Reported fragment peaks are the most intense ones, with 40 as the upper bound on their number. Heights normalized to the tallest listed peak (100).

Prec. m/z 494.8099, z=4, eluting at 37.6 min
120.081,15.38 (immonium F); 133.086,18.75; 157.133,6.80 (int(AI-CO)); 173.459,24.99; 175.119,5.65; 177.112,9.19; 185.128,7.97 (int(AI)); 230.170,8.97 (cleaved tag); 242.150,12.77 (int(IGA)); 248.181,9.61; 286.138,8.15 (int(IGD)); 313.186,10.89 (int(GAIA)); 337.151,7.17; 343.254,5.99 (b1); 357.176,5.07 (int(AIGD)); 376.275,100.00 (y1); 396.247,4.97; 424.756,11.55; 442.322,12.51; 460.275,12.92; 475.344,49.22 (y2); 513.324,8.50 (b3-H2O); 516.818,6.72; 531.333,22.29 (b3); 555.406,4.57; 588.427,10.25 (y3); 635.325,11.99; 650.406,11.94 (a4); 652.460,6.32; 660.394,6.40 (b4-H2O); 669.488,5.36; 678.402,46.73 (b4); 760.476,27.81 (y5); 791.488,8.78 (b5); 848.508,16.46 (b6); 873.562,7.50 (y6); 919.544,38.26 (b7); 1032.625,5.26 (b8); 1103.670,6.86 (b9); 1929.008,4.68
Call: (tmt)-LTSFIGAIAIGDLVK(tmt)
Conf.: high, 99%
Formula: C87[13C]8H160N18[15N]2O24 | Theoretical neutral mass: 1975.2123 Da | Precursor mass error: -0.9 ppm | Explained intensity: 74% | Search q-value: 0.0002 | Protein match: T-complex protein 1 subunit beta (CCT2, P78371) | Position in protein: 26-40 | Taxon: Homo sapiens | Residues whose order the peaks leave open: T2-S3, G11-D12

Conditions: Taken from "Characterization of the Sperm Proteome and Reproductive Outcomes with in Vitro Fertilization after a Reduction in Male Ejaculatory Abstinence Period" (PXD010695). Origin (species): Homo sapiens. Protein digestion was performed with trypsin. Instrument: Orbitrap Fusion, HCD.